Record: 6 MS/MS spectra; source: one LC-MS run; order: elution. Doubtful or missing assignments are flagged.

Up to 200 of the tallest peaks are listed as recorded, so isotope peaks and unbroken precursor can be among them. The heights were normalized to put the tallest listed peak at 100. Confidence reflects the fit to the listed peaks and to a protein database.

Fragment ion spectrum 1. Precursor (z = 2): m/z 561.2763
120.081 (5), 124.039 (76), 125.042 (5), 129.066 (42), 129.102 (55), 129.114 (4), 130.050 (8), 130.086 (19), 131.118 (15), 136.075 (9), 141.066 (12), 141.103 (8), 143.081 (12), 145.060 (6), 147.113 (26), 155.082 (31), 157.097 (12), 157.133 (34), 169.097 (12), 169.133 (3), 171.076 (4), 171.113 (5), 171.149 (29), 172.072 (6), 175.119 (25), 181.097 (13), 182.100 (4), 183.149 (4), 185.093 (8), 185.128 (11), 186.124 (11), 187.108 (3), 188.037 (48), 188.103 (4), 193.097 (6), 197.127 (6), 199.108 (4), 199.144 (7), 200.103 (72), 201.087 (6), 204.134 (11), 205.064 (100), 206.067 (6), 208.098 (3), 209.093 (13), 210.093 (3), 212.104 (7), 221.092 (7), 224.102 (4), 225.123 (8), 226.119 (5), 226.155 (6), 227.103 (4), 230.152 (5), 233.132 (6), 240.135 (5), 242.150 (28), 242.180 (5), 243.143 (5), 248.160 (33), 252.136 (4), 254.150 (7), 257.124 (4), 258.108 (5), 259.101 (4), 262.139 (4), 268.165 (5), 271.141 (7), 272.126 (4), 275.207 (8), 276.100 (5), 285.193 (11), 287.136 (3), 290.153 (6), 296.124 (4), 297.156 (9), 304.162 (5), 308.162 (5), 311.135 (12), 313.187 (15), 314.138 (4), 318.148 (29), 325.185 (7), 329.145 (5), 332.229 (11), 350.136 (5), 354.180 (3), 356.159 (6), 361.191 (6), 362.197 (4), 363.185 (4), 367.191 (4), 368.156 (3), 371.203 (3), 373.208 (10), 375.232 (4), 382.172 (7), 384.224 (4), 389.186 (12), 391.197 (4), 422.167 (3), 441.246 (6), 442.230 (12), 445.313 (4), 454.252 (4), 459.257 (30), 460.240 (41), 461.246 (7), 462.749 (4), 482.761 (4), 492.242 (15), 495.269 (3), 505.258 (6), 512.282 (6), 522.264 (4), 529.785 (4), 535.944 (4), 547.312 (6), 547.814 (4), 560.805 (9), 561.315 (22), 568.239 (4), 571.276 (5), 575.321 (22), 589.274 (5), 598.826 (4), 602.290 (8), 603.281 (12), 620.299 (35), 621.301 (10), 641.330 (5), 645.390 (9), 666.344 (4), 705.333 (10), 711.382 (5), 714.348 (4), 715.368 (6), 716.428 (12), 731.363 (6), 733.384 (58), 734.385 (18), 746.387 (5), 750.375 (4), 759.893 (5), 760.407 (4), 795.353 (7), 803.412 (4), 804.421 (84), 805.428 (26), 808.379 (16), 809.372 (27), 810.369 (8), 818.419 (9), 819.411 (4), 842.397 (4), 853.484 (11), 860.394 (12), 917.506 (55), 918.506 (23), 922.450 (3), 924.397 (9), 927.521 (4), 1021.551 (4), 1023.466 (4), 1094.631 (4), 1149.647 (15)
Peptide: GAAIGYEPN[Deamidated]TK [95%]
Mods: deamidation on N9; Protein match: catalase (katA, Q1LBL8); Residues whose order the peaks leave open: G1-A2, G5-E7
Explained peaks:
m/z 129.066: b2
m/z 129.102: y1-18
m/z 130.086: y1-17
m/z 136.075: Imm-Y
m/z 147.113: y1
m/z 200.103: b3
m/z 230.152: y2-18
m/z 248.160: y2
m/z 285.193: a4
m/z 313.187: b4
m/z 363.185: y3
m/z 442.230: y4-18
m/z 460.240: y4
m/z 461.246: y4 isotope
m/z 571.276: y5-18
m/z 809.372: y7
m/z 810.369: y7 isotope
m/z 922.450: y8

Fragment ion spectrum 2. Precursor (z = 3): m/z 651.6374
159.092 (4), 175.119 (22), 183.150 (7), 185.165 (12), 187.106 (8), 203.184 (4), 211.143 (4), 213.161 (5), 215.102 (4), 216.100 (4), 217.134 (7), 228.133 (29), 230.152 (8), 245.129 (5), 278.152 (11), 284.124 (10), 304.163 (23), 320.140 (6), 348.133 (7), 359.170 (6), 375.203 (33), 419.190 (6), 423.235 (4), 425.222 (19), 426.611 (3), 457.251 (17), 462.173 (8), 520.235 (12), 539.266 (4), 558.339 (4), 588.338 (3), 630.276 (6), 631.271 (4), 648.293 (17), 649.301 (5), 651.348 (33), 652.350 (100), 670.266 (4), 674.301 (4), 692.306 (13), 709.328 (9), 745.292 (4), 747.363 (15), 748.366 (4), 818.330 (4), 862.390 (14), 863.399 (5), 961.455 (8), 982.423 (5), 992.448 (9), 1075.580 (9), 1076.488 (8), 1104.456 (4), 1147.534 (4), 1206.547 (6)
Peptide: KTW[Oxidation]YNPADVDVQTDER [70%]
Explained peaks:
m/z 159.092: Imm-W
m/z 175.119: y1
m/z 187.106: int. DV-28
m/z 215.102: int. DV
m/z 228.133: int. VQ
m/z 230.152: b2
m/z 284.124: int. PAD
m/z 304.163: y2
m/z 419.190: y3
m/z 520.235: y4
m/z 630.276: y5-18
m/z 631.271: y5-17
m/z 648.293: y5
m/z 649.301: y5 isotope
m/z 692.306: b5-17
m/z 709.328: b5
m/z 747.363: y6
m/z 748.366: y6 isotope
m/z 862.390: y7
m/z 863.399: y7 isotope
m/z 961.455: y8
m/z 992.448: b8
m/z 1076.488: y9
m/z 1147.534: y10
m/z 1206.547: b10

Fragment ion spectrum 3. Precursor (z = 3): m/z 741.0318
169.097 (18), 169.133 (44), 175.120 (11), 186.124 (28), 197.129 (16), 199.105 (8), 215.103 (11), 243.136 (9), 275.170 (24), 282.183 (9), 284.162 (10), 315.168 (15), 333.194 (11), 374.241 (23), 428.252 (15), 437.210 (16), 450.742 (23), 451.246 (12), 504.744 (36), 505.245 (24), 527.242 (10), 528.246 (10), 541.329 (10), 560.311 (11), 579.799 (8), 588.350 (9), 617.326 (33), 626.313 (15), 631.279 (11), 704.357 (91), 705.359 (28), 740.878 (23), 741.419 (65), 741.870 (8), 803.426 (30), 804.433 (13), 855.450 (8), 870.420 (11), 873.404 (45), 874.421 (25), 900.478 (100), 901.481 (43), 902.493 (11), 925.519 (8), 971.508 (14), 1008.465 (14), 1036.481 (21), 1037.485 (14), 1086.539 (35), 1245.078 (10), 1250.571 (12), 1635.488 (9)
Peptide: IEK[Carbamidomethyl]LGC[Carbamidomethyl]DYVDAPVSGGEVGAK [70%]
Explained peaks:
m/z 169.097: int. AP
m/z 169.133: int. PV-28
m/z 197.129: int. PV
m/z 215.103: int. VD
m/z 243.136: b2
m/z 275.170: y3
m/z 284.162: int. PVS
m/z 315.168: int. EK[Carbamidomethyl]
m/z 374.241: y4
m/z 428.252: b3
m/z 437.210: b7^2
m/z 450.742: y10^2
m/z 451.246: y10^2 isotope
m/z 527.242: int. PVSGGE
m/z 541.329: b4
m/z 560.311: y6
m/z 617.326: y7
m/z 704.357: y8
m/z 705.359: y8 isotope
m/z 803.426: y9
m/z 804.433: y9 isotope
m/z 873.404: b7
m/z 900.478: y10
m/z 901.481: y10 isotope
m/z 902.493: y10 2nd isotope
m/z 971.508: y11
m/z 1036.481: b8
m/z 1037.485: b8 isotope
m/z 1086.539: y12
m/z 1250.571: b10

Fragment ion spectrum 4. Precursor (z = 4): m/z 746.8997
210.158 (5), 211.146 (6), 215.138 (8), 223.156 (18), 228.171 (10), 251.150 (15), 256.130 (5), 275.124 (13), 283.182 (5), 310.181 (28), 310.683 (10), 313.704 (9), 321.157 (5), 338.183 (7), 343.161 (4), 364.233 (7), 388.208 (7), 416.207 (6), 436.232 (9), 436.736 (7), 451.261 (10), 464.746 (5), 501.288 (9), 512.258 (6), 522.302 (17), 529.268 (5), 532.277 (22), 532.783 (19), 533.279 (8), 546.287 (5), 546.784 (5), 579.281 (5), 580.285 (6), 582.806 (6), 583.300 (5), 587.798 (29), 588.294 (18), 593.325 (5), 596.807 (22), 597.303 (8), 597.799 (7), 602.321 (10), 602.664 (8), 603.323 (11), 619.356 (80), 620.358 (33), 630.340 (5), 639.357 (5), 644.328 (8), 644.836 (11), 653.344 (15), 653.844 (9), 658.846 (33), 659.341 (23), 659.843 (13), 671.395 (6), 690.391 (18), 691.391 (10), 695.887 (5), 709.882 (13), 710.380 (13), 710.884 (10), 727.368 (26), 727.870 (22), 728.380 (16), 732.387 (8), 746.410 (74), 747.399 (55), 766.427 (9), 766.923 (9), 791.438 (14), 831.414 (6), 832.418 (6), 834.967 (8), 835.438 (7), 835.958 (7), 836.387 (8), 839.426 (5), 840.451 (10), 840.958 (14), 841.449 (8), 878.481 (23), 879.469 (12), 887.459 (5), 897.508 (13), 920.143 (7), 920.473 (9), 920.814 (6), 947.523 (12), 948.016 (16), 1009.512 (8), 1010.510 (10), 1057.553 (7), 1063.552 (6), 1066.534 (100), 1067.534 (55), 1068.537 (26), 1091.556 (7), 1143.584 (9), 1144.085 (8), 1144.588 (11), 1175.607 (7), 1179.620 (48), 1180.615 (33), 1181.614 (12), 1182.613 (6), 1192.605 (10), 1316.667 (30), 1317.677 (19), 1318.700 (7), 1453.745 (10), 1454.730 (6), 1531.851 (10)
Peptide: KVAQSK[Carbamidomethyl]GDGYTILIHHIGMSTAPALYR [60%] or K[Carbamidomethyl]VAQSKGDGYTILIHHIGMSTAPALYR [5%]
Explained peaks (best match):
m/z 210.158: b2-18
m/z 211.146: b2-17
m/z 215.138: int. TI
m/z 223.156: int. IH-28
m/z 228.171: b2
m/z 251.150: int. IH
m/z 275.124: int. HH
m/z 310.181: y5^2
m/z 310.683: y5^2 isotope
m/z 321.157: y2-17
m/z 338.183: y2
m/z 364.233: int. LIH
m/z 388.208: int. IHH
m/z 436.232: b8^2
m/z 436.736: b8^2 isotope
m/z 451.261: y3
m/z 464.746: b9^2
m/z 522.302: y4
m/z 546.287: b10^2
m/z 546.784: b10^2 isotope
m/z 587.798: b11-18^2
m/z 588.294: b11-18^2 isotope
m/z 596.807: b11^2
m/z 597.303: b11^2 isotope
m/z 597.799: b11^2 2nd isotope
m/z 602.321: y5-17
m/z 602.664: b16^3
m/z 619.356: y5
m/z 620.358: y5 isotope
m/z 644.328: b12-18^2
m/z 644.836: b12-17^2
m/z 653.344: b12^2
m/z 653.844: b12^2 isotope
m/z 658.846: y12^2
m/z 690.391: y6
m/z 691.391: y6 isotope
m/z 709.882: b13^2
m/z 710.380: b13^2 isotope
m/z 710.884: b13^2 2nd isotope
m/z 727.368: y13^2
m/z 727.870: y13^2 isotope
m/z 766.427: b14^2
m/z 766.923: b14^2 isotope
m/z 791.438: y7
m/z 834.967: b15^2
m/z 840.451: y15^2
m/z 840.958: y15^2 isotope
m/z 878.481: y8
m/z 947.523: y17^2
m/z 948.016: y17^2 isotope
m/z 1009.512: y9
m/z 1010.510: y9 isotope
m/z 1057.553: y19^2
m/z 1063.552: a10
m/z 1066.534: y10
m/z 1067.534: y10 isotope
m/z 1068.537: y10 2nd isotope
m/z 1091.556: b10
m/z 1143.584: y21^2
m/z 1144.085: y21^2 isotope
m/z 1144.588: y21^2 2nd isotope
m/z 1179.620: y11
m/z 1180.615: y11 isotope
m/z 1181.614: y11 2nd isotope
m/z 1182.613: y11 3rd isotope
m/z 1192.605: b11
m/z 1316.667: y12
m/z 1317.677: y12 isotope
m/z 1453.745: y13
m/z 1531.851: b14

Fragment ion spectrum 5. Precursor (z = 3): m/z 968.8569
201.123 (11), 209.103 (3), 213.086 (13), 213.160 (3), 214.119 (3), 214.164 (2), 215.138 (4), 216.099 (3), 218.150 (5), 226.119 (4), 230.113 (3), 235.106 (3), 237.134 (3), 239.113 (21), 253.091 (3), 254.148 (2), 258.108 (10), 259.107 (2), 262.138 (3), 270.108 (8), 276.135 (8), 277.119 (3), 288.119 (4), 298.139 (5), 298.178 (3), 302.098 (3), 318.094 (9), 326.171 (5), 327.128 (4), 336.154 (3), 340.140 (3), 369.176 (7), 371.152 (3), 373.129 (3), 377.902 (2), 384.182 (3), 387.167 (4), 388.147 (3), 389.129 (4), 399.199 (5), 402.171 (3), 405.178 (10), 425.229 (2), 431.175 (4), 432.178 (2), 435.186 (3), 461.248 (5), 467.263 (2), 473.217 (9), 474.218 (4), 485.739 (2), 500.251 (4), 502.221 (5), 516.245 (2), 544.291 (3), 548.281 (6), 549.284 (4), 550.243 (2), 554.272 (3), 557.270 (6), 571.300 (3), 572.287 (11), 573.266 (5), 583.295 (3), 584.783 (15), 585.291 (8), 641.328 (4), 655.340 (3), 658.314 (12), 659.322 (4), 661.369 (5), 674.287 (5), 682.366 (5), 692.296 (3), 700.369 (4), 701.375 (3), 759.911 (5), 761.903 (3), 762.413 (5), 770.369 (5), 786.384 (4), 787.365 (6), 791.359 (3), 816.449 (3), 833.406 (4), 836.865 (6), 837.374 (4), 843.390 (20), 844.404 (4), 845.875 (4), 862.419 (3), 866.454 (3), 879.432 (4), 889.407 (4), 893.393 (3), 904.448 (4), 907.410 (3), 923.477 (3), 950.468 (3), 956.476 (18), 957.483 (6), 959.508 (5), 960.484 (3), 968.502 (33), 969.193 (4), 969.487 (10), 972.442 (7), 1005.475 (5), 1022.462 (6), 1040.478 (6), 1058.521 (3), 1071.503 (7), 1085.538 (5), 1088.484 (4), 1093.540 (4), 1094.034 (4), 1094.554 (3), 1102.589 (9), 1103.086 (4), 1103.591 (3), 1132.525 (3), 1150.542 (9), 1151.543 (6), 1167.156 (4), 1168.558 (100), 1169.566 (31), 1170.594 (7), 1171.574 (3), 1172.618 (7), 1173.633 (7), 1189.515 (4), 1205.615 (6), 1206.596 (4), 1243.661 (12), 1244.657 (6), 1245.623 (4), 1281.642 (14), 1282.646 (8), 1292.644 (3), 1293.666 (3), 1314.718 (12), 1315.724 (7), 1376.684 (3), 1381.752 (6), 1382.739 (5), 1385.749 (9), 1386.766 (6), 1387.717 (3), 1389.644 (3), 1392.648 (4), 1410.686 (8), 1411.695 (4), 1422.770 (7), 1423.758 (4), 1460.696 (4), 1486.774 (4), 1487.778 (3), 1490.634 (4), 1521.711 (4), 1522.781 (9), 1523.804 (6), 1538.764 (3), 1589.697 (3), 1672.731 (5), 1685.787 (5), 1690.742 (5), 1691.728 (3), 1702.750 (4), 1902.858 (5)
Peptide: HTYAVKPGDTVLVHAAAGGVGQILSGWAK at M+1 [90%]
Mods: none; Protein match: Quinone oxidoreductase, NADPH-dependent (qor, Q1LRZ3); Residues whose order the peaks leave open: H1-T2, P7-V13, V20-I23, G26-W27, A28-K29
Explained peaks:
m/z 201.123: y2-17
m/z 218.150: y2
m/z 239.113: b2
m/z 402.171: b3
m/z 461.248: y4
m/z 473.217: b4
m/z 474.218: b4 isotope
m/z 548.281: y5
m/z 549.284: y5 isotope
m/z 554.272: b5-18
m/z 572.287: b5
m/z 661.369: y6
m/z 682.366: b6-18
m/z 700.369: b6
m/z 701.375: b6 isotope
m/z 759.911: b14^2
m/z 761.903: y16^2
m/z 866.454: b17^2
m/z 923.477: b19^2
m/z 1102.589: y23^2
m/z 1103.086: y23^2 isotope
m/z 1103.591: y23^2 2nd isotope
m/z 1172.618: y12
m/z 1243.661: y13
m/z 1244.657: y13 isotope
m/z 1314.718: y14
m/z 1315.724: y14 isotope
m/z 1381.752: b13
m/z 1385.749: y15
m/z 1522.781: y16

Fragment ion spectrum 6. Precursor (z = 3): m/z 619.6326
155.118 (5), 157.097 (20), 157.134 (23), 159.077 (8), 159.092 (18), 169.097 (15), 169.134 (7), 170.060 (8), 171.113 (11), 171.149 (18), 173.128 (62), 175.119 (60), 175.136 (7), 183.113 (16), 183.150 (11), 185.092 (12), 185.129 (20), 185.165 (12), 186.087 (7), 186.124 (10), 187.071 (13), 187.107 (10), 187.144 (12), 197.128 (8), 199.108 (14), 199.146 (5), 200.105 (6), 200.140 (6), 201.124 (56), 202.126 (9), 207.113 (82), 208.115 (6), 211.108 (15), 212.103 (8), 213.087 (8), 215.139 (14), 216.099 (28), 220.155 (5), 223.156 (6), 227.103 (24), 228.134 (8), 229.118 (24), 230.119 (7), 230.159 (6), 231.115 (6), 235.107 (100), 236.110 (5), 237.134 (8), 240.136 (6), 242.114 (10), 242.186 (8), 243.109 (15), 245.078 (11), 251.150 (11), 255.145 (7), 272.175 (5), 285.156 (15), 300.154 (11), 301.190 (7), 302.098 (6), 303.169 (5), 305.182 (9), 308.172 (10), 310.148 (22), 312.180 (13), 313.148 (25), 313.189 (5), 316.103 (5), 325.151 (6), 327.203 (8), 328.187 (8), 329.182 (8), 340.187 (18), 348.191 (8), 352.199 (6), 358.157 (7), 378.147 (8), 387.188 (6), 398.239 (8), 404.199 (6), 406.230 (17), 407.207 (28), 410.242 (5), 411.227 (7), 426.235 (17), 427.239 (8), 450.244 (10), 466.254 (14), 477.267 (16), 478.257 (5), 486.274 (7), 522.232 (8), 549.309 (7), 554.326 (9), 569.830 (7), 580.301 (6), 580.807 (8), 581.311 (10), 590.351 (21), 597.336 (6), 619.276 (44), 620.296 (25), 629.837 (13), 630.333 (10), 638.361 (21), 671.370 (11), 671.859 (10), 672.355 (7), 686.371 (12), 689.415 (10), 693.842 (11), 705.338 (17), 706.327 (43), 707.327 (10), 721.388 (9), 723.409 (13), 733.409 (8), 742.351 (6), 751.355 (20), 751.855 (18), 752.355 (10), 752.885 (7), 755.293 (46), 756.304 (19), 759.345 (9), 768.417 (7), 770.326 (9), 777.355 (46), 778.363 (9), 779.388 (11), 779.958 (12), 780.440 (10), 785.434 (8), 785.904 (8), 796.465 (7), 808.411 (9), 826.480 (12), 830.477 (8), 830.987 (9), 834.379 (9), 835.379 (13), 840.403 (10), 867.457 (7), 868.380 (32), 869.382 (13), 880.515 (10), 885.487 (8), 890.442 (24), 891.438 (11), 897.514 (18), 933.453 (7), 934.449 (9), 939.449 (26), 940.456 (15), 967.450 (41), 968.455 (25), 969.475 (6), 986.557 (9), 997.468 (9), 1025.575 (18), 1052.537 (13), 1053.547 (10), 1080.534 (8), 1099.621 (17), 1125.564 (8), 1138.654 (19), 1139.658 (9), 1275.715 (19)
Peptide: AGNLDFDIVIASPDTMR plus a sodium ion in place of a proton (+21.982 Da), site not determined [90%]
Protein match: Large ribosomal subunit protein uL1 (rplA, Q1LI17)
Explained peaks:
m/z 175.119: y1
m/z 243.109: b3
m/z 285.156: int. GNL
m/z 310.148: y5^2
m/z 407.207: y3
m/z 522.232: y4
m/z 693.842: y12^2
m/z 706.327: y6
m/z 707.327: y6 isotope
m/z 742.351: y13-18^2
m/z 751.355: y13^2
m/z 751.855: y13^2 isotope
m/z 752.355: y13^2 2nd isotope
m/z 755.293: b7
m/z 759.345: y7-18
m/z 777.355: y7
m/z 778.363: y7 isotope
m/z 868.380: b8
m/z 869.382: b8 isotope
m/z 890.442: y8
m/z 891.438: y8 isotope
m/z 939.449: a9
m/z 940.456: a9 isotope
m/z 967.450: b9
m/z 968.455: b9 isotope
m/z 1052.537: a10
m/z 1053.547: a10 isotope
m/z 1080.534: b10

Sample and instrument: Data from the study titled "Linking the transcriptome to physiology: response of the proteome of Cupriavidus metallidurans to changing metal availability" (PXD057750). The sample material stems from Cupriavidus metallidurans CH34. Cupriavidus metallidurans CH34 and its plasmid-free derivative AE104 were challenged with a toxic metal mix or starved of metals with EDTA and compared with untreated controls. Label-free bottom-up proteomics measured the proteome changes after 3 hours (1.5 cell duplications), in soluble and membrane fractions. Ultrasonication, ultracentrifugation into soluble and membrane fractions, SP3 digestion with trypsin/Lys-C, C18 cleanup; 180 min nanoLC gradient, Orbitrap Exploris 480 with FAIMS, label-free. The sample: medium: Tris-buffered mineral salt medium with sodium gluconate. Peptides were produced with trypsin as the protease. The instrument was Orbitrap Exploris 480, and the fragmentation method was HCD.